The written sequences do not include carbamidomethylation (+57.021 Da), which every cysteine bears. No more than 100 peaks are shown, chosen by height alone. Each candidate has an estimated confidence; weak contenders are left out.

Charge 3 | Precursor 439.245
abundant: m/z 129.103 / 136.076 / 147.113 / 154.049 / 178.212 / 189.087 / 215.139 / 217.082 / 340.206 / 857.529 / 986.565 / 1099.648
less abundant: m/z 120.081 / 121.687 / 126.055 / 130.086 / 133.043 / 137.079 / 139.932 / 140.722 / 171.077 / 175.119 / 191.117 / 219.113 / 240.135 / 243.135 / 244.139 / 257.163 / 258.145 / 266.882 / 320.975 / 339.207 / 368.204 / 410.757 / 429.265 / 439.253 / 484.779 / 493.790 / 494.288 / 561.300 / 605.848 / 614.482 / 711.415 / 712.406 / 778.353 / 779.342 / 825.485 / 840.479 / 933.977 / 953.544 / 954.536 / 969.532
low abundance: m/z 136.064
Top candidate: SELEALRELQK
Confidence in the match: 90%
Close rivals: none
Calculated monoisotopic mass: 1314.7143 Da | Backbone bonds with an ion: 4 of 10 | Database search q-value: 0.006 | Source protein: Uncharacterized protein LOC113502291 (LOC113502291, A0A7E5WFX5) | Residues: 58-68 | Organism: Trichoplusia ni | Observed mass: 1314.713 Da
Annotation: y1 (147.113) | y7 (857.529) | y7 2+ (429.265) | y8 (986.565) | y8 2+ (493.790) | y9 (1099.648) | b2 (217.082) | y1-H2O (129.103) | y1-NH3 (130.086) | y2-H2O (257.163) | y2-NH3 (258.145) | y8-NH3 (969.532) | y8-H2O 2+ (484.779) | y10-H2O 2+ (605.848) | a2 (189.087) | int(EL-CO) (215.139) | int(EL) (243.135)

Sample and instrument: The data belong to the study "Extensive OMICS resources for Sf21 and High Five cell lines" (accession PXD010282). Species in the dataset: Spodoptera frugiperda and Trichoplusia ni. The sample: strain: High Five; material: cells; extract: tryptic peptides, high pH reversed-phase prefractionated; method: MaxQuant Andromeda peak list, HCD FTMS. Peptides were produced with trypsin as the protease. Processing: isotope clusters collapsed and converted to charge 1; other peaks left as measured.